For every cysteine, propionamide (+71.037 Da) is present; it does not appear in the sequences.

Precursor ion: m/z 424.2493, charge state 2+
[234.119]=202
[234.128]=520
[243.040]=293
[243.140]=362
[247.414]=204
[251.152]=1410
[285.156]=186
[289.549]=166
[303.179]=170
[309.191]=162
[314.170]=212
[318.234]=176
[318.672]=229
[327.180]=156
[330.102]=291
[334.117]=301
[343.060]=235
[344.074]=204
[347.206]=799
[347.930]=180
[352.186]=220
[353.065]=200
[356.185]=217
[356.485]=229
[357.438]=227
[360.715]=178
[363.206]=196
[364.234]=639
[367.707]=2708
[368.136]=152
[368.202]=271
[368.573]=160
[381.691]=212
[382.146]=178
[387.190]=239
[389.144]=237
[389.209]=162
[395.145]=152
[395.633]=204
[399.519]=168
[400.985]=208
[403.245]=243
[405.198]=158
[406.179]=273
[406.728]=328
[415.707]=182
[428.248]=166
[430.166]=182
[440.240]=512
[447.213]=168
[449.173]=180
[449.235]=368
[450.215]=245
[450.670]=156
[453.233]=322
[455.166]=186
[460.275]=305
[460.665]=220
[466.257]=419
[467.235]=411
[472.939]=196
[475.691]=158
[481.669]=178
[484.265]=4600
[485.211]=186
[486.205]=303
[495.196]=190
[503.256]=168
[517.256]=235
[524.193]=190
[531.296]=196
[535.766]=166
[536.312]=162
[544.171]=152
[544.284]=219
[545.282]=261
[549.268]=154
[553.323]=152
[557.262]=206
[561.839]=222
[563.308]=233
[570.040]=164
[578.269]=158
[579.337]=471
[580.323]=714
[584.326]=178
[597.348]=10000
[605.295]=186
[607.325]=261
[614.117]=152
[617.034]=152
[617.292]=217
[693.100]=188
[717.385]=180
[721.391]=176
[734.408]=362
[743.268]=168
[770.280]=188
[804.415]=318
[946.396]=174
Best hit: LHIHTAR
Certainty: 0.95
Elemental formula: C37H62N14O9
Calculated mass: 846.4824 Da
Error: +1.9 ppm
Share of listed intensity explained: 56%
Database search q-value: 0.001
Source protein: Vesicle-fusing ATPase (NSF, P46459)
Precursor neutral mass: 846.484 Da
Termini: one end was not made by the enzyme
Order taken from the database: T5-R7
Ions assigned:
597.348  y5
484.265  y4
367.707  y6++
251.152  b2
347.206  y3
580.323  y5-NH3
364.234  b3
579.337  y5-H2O
466.257  y4-H2O
467.235  y4-NH3
734.408  y6
234.119  y4-NH3++
717.385  y6-NH3
584.326  b5-H2O

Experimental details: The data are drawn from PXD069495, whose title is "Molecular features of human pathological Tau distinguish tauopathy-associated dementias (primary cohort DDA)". The sample material stems from Homo sapiens. Recorded for this sample: material: cerebral cortex; clinical group: chronic traumatic encephalopathy; extract: sarkosyl-insoluble fraction. Peptides were produced with trypsin as the protease. Note that the instrument was timsTOF Pro.